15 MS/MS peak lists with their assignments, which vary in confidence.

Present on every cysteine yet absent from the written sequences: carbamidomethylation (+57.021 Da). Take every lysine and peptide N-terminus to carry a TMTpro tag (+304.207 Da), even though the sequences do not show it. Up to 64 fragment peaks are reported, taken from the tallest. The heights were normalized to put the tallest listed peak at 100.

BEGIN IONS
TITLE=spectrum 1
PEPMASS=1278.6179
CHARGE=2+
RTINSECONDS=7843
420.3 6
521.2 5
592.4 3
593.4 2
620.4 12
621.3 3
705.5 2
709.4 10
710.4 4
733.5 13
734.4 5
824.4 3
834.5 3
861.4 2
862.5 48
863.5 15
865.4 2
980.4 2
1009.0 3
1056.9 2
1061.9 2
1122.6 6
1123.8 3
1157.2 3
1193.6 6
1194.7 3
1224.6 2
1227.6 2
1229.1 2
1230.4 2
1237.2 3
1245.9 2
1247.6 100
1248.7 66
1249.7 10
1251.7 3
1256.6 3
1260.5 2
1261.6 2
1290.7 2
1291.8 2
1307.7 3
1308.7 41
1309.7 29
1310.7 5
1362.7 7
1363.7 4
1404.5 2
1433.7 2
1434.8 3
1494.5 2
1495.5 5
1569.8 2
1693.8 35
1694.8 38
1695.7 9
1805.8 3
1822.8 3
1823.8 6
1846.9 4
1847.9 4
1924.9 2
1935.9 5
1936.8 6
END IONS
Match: DTVLEPYADPYYDYEIER via the M+1 peak - confident, 99%
Explained intensity: 85%
Residues whose order the peaks leave open: P6-Y7, P10-Y12, Y14-R18
Fragment assignments: 709.4 y5 | 824.4 y6 | 1247.6 y9 | 1362.7 y10 | 1433.7 y11 | 1693.8 y13 | 1822.8 y14 | 1935.9 y15 | 420.3 b1 | 521.2 b2 | 620.4 b3 | 733.5 b4 | 862.5 b5 | 1122.6 b7 | 1193.6 b8 | 1308.7 b9 | 1846.9 b13 | 1805.8 y14-NH3 | 1009.0 y16-H2O^2 | 1290.7 b9-H2O | 592.4 a3 | 705.5 a4 | 834.5 a5 | 621.3 b3 iso1 | 710.4 y5 iso1 | 734.4 b4 iso1 | 863.5 b5 iso1 | 1123.8 b7 iso1 | 1194.7 b8 iso1 | 1248.7 y9 iso1 | 1309.7 b9 iso1 | 1363.7 y10 iso1 | 1694.8 y13 iso1 | 1847.9 b13 iso1 | 1936.8 y15 iso1

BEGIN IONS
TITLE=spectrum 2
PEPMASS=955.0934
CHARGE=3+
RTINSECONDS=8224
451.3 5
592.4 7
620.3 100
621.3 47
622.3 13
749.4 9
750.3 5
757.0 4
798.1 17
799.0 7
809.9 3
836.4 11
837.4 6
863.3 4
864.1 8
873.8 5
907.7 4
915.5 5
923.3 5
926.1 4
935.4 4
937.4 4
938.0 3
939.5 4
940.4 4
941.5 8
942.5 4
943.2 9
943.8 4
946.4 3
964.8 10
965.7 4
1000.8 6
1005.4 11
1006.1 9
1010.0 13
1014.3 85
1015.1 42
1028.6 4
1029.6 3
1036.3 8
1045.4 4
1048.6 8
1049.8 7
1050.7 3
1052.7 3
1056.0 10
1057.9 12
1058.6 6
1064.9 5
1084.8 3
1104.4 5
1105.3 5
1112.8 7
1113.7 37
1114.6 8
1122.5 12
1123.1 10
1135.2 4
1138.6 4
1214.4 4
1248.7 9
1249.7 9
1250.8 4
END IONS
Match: TSVSDFSGYTN(deam)MMSDVSEPCSTR - fairly confident, 85%
Explained intensity: 57%
Residues whose order the peaks leave open: T1-V3, S4-F6, G8-Y9, T10-M13, S14-D15, P19-R23
Fragment assignments: 620.3 y5 | 749.4 y6 | 836.4 y7 | 935.4 y8 | 592.4 b3 | 941.5 b6 | 1028.6 b7 | 1248.7 b9 | 864.1 b13^2 | 964.8 b15^2 | 1014.3 b16^2 | 1057.9 b17^2 | 1122.5 b18^2 | 1113.7 b18-H2O^2 | 621.3 y5 iso1 | 750.3 y6 iso1 | 837.4 y7 iso1 | 942.5 b6 iso1 | 1029.6 b7 iso1 | 1249.7 b9 iso1

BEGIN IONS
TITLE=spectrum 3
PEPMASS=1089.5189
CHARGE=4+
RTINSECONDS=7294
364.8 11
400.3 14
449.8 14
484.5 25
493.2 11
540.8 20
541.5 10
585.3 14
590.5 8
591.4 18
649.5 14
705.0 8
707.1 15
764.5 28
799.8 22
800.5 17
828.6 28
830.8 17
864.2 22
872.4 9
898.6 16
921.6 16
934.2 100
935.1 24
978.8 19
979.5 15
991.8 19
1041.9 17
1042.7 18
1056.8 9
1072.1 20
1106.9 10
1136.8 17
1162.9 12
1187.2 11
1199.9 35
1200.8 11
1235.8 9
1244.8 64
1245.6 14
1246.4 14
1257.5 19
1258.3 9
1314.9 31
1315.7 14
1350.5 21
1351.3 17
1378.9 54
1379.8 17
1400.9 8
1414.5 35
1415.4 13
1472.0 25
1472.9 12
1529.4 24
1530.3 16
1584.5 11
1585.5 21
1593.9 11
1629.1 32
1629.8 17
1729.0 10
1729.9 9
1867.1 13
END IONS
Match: ASAGHAVSIAQDDAGADDWETDPDFVN(deam)DVSEKEQR - tentative, 40% or ASAGHAVSIAQDDAGADDWETDPDFVNDVSEKEQR via the M+1 peak - doubtful, 35% or ASAGHAVSIAQDDAGADDWETDPDFVNDVSEKEQ(deam)R - doubtful, 10%
Fragment assignments, taking the likeliest candidate: 590.5 y7^2 | 705.0 y9^2 | 1042.7 y15^2 | 1199.9 y17^2 | 1257.5 y18^2 | 1314.9 y19^2 | 1378.9 y21^2 | 1414.5 y22^2 | 1593.9 y25^2 | 1629.1 y26^2 | 591.4 b4 | 364.8 b5^2 | 400.3 b6^2 | 898.6 b7 | 449.8 b7^2 | 493.2 b8^2 | 585.3 b10^2 | 649.5 b11^2 | 707.1 b12^2 | 764.5 b13^2 | 799.8 b14^2 | 864.2 b16^2 | 921.6 b17^2 | 978.8 b18^2 | 1072.1 b19^2 | 1136.8 b20^2 | 1187.2 b21^2 | 1244.8 b22^2 | 1235.8 b22-H2O^2 | 828.6 b15^2 or y11^2 | 1350.5 y20^2 or b24^2

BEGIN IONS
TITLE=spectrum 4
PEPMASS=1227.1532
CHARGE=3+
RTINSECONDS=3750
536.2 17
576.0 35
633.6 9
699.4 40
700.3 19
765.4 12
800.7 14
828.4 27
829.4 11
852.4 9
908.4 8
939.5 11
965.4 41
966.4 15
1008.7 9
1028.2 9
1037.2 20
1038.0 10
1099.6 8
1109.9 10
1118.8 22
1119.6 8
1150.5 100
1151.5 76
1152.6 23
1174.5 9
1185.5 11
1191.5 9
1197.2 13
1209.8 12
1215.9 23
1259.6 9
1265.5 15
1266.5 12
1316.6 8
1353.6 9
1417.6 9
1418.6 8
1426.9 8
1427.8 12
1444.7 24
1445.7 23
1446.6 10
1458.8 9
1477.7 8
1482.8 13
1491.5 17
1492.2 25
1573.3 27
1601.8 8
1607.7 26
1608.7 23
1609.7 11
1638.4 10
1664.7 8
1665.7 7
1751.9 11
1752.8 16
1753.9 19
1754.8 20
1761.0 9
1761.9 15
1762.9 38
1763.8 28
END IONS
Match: TGSSQSSCCGQYGSGGSQSCSN(deam)GQHEYGSCGR - fairly confident, 95%
Explained intensity: 59%
Residues whose order the peaks leave open: T1-Q5, G15-S21, G23-Q24, G28-R32
Fragment assignments: 536.2 y5 | 699.4 y6 | 828.4 y7 | 965.4 y8 | 1150.5 y10 | 576.0 y10^2 | 1265.5 y11 | 1008.7 y19^2 | 1037.2 y20^2 | 1118.8 y21^2 | 765.4 b5 | 852.4 b6 | 939.5 b7 | 1099.6 b8 | 1259.6 b9 | 1316.6 b10 | 1444.7 b11 | 1607.7 b12 | 1664.7 b13 | 1751.9 b14 | 1426.9 b25^2 | 1491.5 b26^2 | 1417.6 b25-H2O^2 | 700.3 y6 iso1 | 829.4 y7 iso1 | 966.4 y8 iso1 | 1151.5 y10 iso1 | 1266.5 y11 iso1 | 1445.7 b11 iso1 | 1608.7 b12 iso1 | 1665.7 b13 iso1

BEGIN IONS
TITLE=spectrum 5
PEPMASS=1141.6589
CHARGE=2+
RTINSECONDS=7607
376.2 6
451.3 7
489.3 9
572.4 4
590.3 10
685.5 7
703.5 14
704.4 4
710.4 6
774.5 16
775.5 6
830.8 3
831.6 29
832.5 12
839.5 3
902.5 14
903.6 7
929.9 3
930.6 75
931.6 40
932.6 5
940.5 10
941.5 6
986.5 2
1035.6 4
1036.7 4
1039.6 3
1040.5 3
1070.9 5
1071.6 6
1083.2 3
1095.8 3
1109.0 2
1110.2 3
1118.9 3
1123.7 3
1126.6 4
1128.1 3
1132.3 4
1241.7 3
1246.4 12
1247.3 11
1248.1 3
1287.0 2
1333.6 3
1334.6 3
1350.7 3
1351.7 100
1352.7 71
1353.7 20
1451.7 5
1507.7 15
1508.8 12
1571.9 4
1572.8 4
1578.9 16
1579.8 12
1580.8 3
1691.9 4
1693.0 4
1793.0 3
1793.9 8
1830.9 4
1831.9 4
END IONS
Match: AITIAGVPQSVTECVK via the M+1 peak - fairly confident, 85%
Explained intensity: 80%
Residues whose order the peaks leave open: P8-Q9, C14-V15
Fragment assignments: 451.3 y1 | 710.4 y3 | 839.5 y4 | 940.5 y5 | 1039.6 y6 | 1126.6 y7 | 1351.7 y9 | 1507.7 y11 | 1578.9 y12 | 1691.9 y13 | 1793.0 y14 | 376.2 b1 | 489.3 b2 | 590.3 b3 | 703.5 b4 | 774.5 b5 | 831.6 b6 | 930.6 b7 | 1571.9 b13 | 1830.9 b15 | 1333.6 y9-H2O | 572.4 b3-H2O | 685.5 b4-H2O | 902.5 a7 | 1132.3 p-H2O^2 | 704.4 b4 iso1 | 775.5 b5 iso1 | 832.5 b6 iso1 | 931.6 b7 iso1 | 941.5 y5 iso1 | 1352.7 y9 iso1 | 1508.8 y11 iso1 | 1572.8 b13 iso1 | 1579.8 y12 iso1 | 1693.0 y13 iso1 | 1831.9 b15 iso1

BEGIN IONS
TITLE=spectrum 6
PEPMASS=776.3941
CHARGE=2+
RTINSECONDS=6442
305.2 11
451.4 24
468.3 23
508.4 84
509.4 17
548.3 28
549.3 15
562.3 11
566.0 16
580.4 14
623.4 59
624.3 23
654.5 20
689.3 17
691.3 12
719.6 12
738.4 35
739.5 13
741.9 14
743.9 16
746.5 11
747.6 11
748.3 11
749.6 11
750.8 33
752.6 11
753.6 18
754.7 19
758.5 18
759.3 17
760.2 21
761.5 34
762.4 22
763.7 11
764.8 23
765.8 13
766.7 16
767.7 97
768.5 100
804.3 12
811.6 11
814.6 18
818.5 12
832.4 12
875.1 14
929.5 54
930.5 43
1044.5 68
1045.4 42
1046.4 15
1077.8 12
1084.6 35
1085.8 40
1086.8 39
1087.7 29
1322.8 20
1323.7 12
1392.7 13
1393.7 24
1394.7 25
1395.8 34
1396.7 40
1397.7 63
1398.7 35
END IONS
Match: YWCN(deam)DGK - confident, 99%
Explained intensity: 35%
Residues whose order the peaks leave open: none
Fragment assignments: 451.4 y1 | 508.4 y2 | 623.4 y3 | 738.4 y4 | 1084.6 y6 | 468.3 b1 | 654.5 b2 | 929.5 b4 | 1044.5 b5 | 767.7 p-H2O^2 | 509.4 y2 iso1 | 624.3 y3 iso1 | 739.5 y4 iso1 | 1045.4 b5 iso1

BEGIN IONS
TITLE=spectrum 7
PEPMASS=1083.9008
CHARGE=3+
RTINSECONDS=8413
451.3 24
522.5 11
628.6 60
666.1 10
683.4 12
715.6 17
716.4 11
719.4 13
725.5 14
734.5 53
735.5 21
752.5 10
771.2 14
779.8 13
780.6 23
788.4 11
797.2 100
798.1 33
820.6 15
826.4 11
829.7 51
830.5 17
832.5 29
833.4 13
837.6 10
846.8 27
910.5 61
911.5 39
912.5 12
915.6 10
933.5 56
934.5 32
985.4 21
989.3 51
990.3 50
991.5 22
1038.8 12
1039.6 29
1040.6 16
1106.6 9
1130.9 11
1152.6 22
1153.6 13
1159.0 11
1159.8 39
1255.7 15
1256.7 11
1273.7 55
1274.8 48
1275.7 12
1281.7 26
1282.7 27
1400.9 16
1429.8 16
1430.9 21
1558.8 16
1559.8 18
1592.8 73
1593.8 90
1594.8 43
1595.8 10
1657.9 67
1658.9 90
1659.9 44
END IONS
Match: LEGDLTGPSVGVEVPDVELECP(ox)DAK - leaning, 70%
Fragment assignments: 451.3 y1 | 522.5 y2 | 910.5 y5 | 1039.6 y6 | 1152.6 y7 | 1281.7 y8 | 1592.8 y11 | 797.2 y11^2 | 846.8 y12^2 | 989.3 y15^2 | 1038.8 y16^2 | 1130.9 y18^2 | 1159.0 y19^2 | 719.4 b4 | 832.5 b5 | 933.5 b6 | 1273.7 b10 | 1429.8 b12 | 715.6 b12^2 | 1558.8 b13 | 779.8 b13^2 | 1657.9 b14 | 829.7 b14^2 | 985.4 b17^2 | 837.6 y12-H2O^2 | 915.6 b6-H2O | 1255.7 b10-H2O | 771.2 b13-H2O^2 | 820.6 b14-H2O^2 | 833.4 b5 iso1 | 911.5 y5 iso1 | 934.5 b6 iso1 | 1040.6 y6 iso1 | 1153.6 y7 iso1 | 1256.7 b10-H2O iso1 | 1274.8 b10 iso1 | 1559.8 b13 iso1 | 1593.8 y11 iso1

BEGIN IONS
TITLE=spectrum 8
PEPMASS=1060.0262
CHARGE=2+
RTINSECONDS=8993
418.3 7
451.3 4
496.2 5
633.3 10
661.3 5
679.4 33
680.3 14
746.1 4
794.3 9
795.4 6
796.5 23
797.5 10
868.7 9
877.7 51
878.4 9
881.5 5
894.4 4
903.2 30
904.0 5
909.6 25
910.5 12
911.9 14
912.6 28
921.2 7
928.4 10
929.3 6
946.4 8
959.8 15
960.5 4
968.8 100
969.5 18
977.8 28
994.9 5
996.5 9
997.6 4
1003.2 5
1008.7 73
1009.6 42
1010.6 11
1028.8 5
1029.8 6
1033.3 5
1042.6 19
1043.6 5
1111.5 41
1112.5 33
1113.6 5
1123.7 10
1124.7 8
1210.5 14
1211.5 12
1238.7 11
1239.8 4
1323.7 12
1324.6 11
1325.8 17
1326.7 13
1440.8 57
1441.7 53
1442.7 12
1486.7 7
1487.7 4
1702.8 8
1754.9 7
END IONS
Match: LSGAYLVDDSDPDTSLF - confident, 99%
Explained intensity: 57%
Residues whose order the peaks leave open: S2-A4, P12-F17
Fragment assignments: 679.4 y6 | 794.3 y7 | 881.5 y8 | 996.5 y9 | 1111.5 y10 | 1210.5 y11 | 1323.7 y12 | 1486.7 y13 | 418.3 b1 | 633.3 b4 | 796.5 b5 | 909.6 b6 | 1008.7 b7 | 1123.7 b8 | 1238.7 b9 | 1325.8 b10 | 1440.8 b11 | 661.3 y6-H2O | 680.3 y6 iso1 | 795.4 y7 iso1 | 797.5 b5 iso1 | 910.5 b6 iso1 | 997.6 y9 iso1 | 1009.6 b7 iso1 | 1112.5 y10 iso1 | 1124.7 b8 iso1 | 1211.5 y11 iso1 | 1239.8 b9 iso1 | 1324.6 y12 iso1 | 1326.7 b10 iso1 | 1441.7 b11 iso1 | 1487.7 y13 iso1

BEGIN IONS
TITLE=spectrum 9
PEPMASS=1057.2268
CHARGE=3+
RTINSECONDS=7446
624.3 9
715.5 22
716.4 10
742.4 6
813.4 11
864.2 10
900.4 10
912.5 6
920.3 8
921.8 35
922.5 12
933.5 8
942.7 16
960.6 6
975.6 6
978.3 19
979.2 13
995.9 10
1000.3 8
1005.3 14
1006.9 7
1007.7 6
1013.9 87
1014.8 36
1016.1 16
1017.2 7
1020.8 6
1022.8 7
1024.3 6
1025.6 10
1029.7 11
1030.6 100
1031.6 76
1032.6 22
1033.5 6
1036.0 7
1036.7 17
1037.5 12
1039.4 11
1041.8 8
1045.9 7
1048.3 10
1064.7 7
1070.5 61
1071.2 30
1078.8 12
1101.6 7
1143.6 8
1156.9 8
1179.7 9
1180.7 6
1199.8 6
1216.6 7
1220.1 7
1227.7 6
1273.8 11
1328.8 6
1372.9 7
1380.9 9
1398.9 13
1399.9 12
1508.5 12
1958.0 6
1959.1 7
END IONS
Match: SSSTGN(deam)LLDKDDLAIPPPDYGAASR - leaning, 65% or SSSTGNLLDKDDLAIPPPDYGAASR via the M+1 peak - doubtful, 25%
Fragment assignments, taking the likeliest candidate: 624.3 y6 | 933.5 y9 | 1030.6 y10 | 1143.6 y11 | 995.9 y16^2 | 921.8 b12^2 | 978.3 b13^2 | 1013.9 b14^2 | 1070.5 b15^2 | 1273.8 b19^2 | 1380.9 y24-H2O^2 | 1005.3 b14-H2O^2 | 1031.6 y10 iso1

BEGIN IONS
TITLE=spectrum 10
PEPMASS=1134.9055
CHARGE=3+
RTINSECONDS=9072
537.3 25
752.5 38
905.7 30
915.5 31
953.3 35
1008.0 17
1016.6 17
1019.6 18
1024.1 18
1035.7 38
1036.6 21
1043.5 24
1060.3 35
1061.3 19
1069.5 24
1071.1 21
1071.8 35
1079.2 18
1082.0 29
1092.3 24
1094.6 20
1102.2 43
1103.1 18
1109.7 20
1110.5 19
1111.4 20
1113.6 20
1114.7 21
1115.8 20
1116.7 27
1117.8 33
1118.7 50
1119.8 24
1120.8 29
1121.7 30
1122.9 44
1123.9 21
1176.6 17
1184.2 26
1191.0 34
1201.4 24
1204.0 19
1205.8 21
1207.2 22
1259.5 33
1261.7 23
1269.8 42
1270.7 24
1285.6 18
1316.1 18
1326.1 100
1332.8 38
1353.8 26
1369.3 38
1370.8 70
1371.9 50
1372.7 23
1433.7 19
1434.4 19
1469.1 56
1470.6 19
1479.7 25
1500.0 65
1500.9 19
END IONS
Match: AGTCVLEYATPLQTLFAMSQYSQAGFSR via the M+1 peak - leaning, 80% or AGTCVLEYATPLQ(deam)TLFAMSQYSQAGFSR - doubtful, 5%
Fragment assignments, taking the likeliest candidate: 537.3 y5 | 752.5 y7 | 915.5 y8 | 1043.5 y9 | 1261.7 y11 | 1332.8 y12 | 1479.7 y13 | 1016.6 y18^2 | 1184.2 y21^2 | 1269.8 b9 | 1370.8 b10 | 905.7 b14^2 | 1071.1 b17^2 | 1326.1 b21^2 | 1369.3 b22^2 | 1469.1 b24^2 | 1113.6 y10-NH3 | 953.3 b15-H2O^2 | 1035.7 b7 or b16^2 | 1270.7 b9 iso1 | 1371.9 b10 iso1

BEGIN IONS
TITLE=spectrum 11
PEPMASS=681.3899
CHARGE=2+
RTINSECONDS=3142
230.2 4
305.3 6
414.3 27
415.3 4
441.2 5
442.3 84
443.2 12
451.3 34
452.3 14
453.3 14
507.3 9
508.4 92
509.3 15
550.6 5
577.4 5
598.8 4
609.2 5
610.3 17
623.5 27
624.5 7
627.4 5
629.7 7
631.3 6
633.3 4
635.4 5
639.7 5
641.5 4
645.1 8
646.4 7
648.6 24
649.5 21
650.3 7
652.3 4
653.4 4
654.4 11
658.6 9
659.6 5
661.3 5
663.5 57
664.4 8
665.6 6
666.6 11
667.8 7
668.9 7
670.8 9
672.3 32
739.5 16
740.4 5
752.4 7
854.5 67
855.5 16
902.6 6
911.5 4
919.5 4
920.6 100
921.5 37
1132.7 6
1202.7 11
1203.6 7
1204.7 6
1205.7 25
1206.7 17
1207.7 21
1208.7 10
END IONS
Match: HPAEN(deam)GK - confident, 98%
Explained intensity: 60%
Residues whose order the peaks leave open: P2-A3
Fragment assignments: 451.3 y1 | 508.4 y2 | 623.5 y3 | 752.4 y4 | 920.6 y6 | 442.3 b1 | 610.3 b3 | 739.5 b4 | 854.5 b5 | 911.5 b6 | 902.6 y6-H2O | 414.3 a1 | 672.3 p-H2O^2 | 443.2 b1 iso1 | 452.3 y1 iso1 | 509.3 y2 iso1 | 624.5 y3 iso1 | 740.4 b4 iso1 | 855.5 b5 iso1 | 921.5 y6 iso1

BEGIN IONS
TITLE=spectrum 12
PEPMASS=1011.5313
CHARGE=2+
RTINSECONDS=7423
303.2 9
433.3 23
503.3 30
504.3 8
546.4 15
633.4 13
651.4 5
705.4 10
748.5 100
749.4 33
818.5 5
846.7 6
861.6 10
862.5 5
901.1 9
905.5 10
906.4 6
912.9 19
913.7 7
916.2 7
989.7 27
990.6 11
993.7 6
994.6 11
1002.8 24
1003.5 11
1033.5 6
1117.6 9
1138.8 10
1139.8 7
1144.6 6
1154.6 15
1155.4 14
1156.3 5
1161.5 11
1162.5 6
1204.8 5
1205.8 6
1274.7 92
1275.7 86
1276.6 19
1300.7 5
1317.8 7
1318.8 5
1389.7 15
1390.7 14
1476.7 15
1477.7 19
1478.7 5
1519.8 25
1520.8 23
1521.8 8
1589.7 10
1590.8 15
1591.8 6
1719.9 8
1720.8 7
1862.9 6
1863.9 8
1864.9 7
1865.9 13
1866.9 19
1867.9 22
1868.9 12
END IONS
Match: QISN(deam)LQQSISDAEQR - confident, 99%
Explained intensity: 72%
Residues whose order the peaks leave open: S10-D11, Q14-R15
Fragment assignments: 303.2 y2 | 503.3 y4 | 705.4 y6 | 818.5 y7 | 905.5 y8 | 1033.5 y9 | 1161.5 y10 | 1274.7 y11 | 1389.7 y12 | 1476.7 y13 | 1589.7 y14 | 433.3 b1 | 546.4 b2 | 633.4 b3 | 748.5 b4 | 861.6 b5 | 989.7 b6 | 1117.6 b7 | 1204.8 b8 | 1317.8 b9 | 1519.8 b11 | 1590.8 b12 | 1719.9 b13 | 1144.6 y10-NH3 | 1300.7 b9-NH3 | 1002.8 p-H2O^2 | 504.3 y4 iso1 | 749.4 b4 iso1 | 862.5 b5 iso1 | 906.4 y8 iso1 | 990.6 b6 iso1 | 1162.5 y10 iso1 | 1275.7 y11 iso1 | 1318.8 b9 iso1 | 1390.7 y12 iso1 | 1520.8 b11 iso1 | 1591.8 b12 iso1 | 1720.8 b13 iso1

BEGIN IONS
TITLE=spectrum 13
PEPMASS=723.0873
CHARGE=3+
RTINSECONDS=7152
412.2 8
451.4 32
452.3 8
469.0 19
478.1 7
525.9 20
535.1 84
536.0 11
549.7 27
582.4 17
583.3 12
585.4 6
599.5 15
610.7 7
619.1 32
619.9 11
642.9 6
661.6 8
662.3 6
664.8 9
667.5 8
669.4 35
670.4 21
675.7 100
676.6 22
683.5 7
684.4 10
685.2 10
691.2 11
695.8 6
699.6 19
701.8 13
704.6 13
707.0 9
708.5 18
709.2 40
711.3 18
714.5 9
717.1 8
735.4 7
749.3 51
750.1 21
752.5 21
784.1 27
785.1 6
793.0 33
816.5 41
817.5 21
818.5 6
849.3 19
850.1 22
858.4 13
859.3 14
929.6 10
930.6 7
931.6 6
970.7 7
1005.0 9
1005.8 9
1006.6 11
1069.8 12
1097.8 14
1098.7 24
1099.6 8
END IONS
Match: VAAHASLN(deam)PALFSMK via the M+1 peak - leaning, 80% or VAAHASLNPALFSMK via the M+2 peak - doubtful, 10%
Fragment assignments, taking the likeliest candidate: 451.4 y1 | 582.4 y2 | 669.4 y3 | 816.5 y4 | 929.6 y5 | 1097.8 y7 | 549.7 y7^2 | 707.0 y10^2 | 683.5 b4 | 478.1 b7^2 | 1069.8 b8 | 619.1 b10^2 | 675.7 b11^2 | 749.3 b12^2 | 793.0 b13^2 | 858.4 b14^2 | 469.0 b7-H2O^2 | 784.1 b13-H2O^2 | 535.1 b8^2 or y12-H2O^3 | 717.1 p-H2O^3 | 452.3 y1 iso1 | 817.5 y4 iso1 | 930.6 y5 iso1

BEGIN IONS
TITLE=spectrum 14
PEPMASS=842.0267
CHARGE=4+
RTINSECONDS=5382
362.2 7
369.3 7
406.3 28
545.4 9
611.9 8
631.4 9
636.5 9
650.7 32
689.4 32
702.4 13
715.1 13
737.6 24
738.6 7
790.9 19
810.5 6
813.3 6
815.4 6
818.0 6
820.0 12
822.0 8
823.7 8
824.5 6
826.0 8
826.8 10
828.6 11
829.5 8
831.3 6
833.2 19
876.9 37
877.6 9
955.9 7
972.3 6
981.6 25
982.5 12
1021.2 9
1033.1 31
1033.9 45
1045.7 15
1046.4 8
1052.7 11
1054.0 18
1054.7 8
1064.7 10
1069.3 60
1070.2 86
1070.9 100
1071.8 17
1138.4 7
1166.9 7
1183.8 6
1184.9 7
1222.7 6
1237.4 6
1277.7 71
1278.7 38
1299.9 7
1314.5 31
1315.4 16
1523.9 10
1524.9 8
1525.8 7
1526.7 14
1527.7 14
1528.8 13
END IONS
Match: KPPTGPLPPSKEPLKEK via the M+1 peak - doubtful, 35%
Fragment assignments: 1222.7 y5 | 611.9 y5^2 | 1033.1 y10^2 | 689.4 y10^3 | 1138.4 y12^2 | 1166.9 y13^2 | 1314.5 y16^2 | 876.9 y16^3 | 737.6 b1 | 369.3 b1^2 | 545.4 b5^2 | 1299.9 b7 | 650.7 b7^2 | 790.9 b10^2 | 715.1 b12^3 | 738.6 b1 iso1

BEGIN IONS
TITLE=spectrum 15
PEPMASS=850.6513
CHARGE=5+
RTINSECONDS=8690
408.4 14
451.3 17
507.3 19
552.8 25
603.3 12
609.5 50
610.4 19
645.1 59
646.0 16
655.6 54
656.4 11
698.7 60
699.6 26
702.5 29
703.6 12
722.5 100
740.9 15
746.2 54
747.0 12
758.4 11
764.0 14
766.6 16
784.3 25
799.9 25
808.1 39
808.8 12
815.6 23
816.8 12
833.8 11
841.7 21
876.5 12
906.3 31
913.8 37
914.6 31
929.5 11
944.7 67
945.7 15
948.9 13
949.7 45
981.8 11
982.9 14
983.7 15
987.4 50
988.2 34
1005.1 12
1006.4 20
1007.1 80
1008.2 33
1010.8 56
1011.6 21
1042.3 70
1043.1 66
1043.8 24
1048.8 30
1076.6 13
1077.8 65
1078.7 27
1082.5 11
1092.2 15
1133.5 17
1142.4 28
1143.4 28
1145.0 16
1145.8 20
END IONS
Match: VAAGVLCELAQDKEAADAIDAEGASAPLM(ox)ELLHSR via the M+3 peak - leaning, 80%
Fragment assignments: 451.3 y7^2 | 764.0 y14^2 | 913.8 y17^2 | 948.9 y18^2 | 1006.4 y19^2 | 1042.3 y20^2 | 1077.8 y21^2 | 1142.4 y22^2 | 1010.8 y26^3 | 603.3 b4 | 702.5 b5 | 815.6 b6 | 609.5 y17^3 or b9^2 | 703.6 b5 iso1 | 816.8 b6 iso1

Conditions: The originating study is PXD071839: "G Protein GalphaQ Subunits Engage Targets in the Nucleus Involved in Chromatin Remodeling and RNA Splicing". The biological material was derived from Homo sapiens. Protease: trypsin. MS instrument: Orbitrap Fusion | fragmentation: CID. Low-resolution MS/MS; allow 0.5 m/z on fragment masses.